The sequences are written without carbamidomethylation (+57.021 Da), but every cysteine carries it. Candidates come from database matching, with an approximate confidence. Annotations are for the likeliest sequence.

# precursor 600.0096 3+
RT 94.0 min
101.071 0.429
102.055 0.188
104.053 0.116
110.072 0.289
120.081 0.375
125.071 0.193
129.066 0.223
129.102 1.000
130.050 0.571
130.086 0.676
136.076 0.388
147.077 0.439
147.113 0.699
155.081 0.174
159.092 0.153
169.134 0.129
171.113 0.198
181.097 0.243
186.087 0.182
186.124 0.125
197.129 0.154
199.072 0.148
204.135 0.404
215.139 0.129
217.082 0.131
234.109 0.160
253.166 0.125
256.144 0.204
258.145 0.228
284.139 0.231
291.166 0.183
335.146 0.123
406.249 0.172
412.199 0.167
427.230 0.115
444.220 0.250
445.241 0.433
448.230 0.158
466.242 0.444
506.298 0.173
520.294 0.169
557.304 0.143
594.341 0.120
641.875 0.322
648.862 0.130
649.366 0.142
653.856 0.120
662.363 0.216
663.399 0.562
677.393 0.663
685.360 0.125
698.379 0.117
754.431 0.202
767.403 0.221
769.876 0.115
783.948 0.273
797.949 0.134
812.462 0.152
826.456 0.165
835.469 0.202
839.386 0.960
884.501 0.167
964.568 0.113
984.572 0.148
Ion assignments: y1 +K (147.113), y2 +G (204.135), y3 +S (291.166), y5 +PG (445.241), b2 +GA (129.066), b8(2+) (406.249), b13(2+) (641.875), b14(2+) +A (677.393), b16(2+) +PG (754.431), b17(2+) +S (797.949), b18(2+) +G (826.456), y1-18 (129.102), y1-17 (130.086), y2-18 (186.124), y5-18 (427.230), b5-17 (412.199), b10-17 (964.568), a2 (101.071), immonium M (104.053)
Peptide: GASGRLLRAVIMGAPGSGK
Est. probability: 90%
Modifications: none
Calculated mass: 1797.0043 Da
Intensity explained: 38%
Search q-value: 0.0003
From protein: GTP:AMP phosphotransferase AK3, mitochondrial (Ak3, Q9WTP7)
Precursor neutral mass: 1797.007 Da

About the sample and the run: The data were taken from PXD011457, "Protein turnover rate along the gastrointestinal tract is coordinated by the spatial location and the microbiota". The sample originates from Mus musculus. The study measures protein turnover and expression of intestinal epithelial cell proteins in mice by in vivo stable isotope labelling over time. Five intestinal segments are compared, and germ-free mice are compared with conventionally raised mice. For digestion, trypsin was used. Dissociation method: HCD.